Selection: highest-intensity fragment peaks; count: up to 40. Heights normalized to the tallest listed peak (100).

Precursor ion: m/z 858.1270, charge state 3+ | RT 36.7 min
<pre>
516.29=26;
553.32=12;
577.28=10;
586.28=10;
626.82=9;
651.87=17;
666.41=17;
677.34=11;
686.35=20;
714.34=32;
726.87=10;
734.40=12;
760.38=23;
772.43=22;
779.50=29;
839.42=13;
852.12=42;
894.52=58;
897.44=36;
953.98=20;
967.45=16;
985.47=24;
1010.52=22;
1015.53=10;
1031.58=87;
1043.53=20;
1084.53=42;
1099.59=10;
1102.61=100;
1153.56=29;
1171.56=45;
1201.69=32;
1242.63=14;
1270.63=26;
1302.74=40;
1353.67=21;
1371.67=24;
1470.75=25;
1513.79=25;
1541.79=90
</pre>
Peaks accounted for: [(553.32, "y5"), (666.41, "y6 +L"), (779.50, "y7 +L"), (894.52, "y8 +D"), (1031.58, "y9 +H"), (516.29, "y9(2+)"), (1102.61, "y10 +A"), (1201.69, "y11 +V"), (1302.74, "y12 +T"), (651.87, "y12(2+)"), (714.34, "b6"), (985.47, "b9 +PSS"), (1084.53, "b10 +V"), (1171.56, "b11 +S"), (586.28, "b11(2+)"), (1270.63, "b12 +V"), (1371.67, "b13 +T"), (686.35, "b13(2+)"), (1470.75, "b14 +V"), (1541.79, "b15 +A"), (897.44, "b17(2+) +HD"), (953.98, "b18(2+) +L"), (1010.52, "b19(2+) +L"), (967.45, "b9-H2O"), (1153.56, "b11-H2O"), (577.28, "b11-H2O(2+)"), (626.82, "b12-H2O(2+)"), (1353.67, "b13-H2O"), (677.34, "b13-H2O(2+)"), (726.87, "b14-H2O(2+)"), (1513.79, "a15"), (852.12, "parent-H2O(3+)")]
Top candidate: (+42.01)-AEESRVPSSVSVTVAHDLLLAGHR
How sure: confident, 99%
PTMs: acetylation on the N-terminus | Formula: C110H182N34O37 | Calculated monoisotopic mass: 2571.3405 Da | Bond coverage: 12 of 23 | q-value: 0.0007 | Neutral mass: 2571.359 Da

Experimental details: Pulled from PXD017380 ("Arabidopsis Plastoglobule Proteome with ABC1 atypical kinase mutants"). Organism of origin: Arabidopsis thaliana. Recorded for this sample: strain: Col-0; time: 2.5 weeks growth; medium: soil, 16 hour photoperiod. The sample was digested using trypsin. Spectrometer: Q Exactive.